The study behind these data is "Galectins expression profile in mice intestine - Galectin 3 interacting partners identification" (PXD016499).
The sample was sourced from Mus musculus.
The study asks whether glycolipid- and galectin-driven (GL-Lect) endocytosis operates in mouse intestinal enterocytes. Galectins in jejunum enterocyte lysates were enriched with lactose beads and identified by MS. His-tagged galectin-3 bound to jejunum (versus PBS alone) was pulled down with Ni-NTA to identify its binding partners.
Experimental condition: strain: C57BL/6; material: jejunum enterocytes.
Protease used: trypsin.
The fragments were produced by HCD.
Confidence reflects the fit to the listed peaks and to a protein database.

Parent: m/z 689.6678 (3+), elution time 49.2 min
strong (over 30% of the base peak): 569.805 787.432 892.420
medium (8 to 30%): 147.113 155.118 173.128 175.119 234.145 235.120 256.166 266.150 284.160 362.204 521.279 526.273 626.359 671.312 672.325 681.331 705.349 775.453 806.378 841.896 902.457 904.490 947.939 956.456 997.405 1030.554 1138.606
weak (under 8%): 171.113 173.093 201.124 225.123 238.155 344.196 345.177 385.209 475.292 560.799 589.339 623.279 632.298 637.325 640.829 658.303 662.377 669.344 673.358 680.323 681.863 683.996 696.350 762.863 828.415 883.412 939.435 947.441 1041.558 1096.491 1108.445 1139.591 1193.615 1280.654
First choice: [+42.0106]-LQTASDESYKDPTNIQSK
Estimated probability: 80%
Other candidates: anything else (20%)
Neutral mass: 2065.982 Da
Fragment annotation: 147.11 y1, 173.09 y3-17^2, 234.15 y2, 256.17 a2, 266.15 b2-18, 284.16 b2, 344.20 y3-18, 345.18 y3-17, 362.20 y3, 385.21 b3, 475.29 y4, 640.83 y11^2, 658.30 b6, 673.36 y6-17, 684.00 precursor-17^3, 696.35 y12-18^2, 705.35 y12^2, 762.86 y13^2, 787.43 y7, 806.38 y14^2, 841.90 y15^2, 883.41 y16-18^2, 892.42 y16^2, 902.46 y8, 947.44 y17-18^2, 947.94 y17-17^2, 956.46 y17^2, 1030.55 y9, 1193.62 y10, 1280.65 y11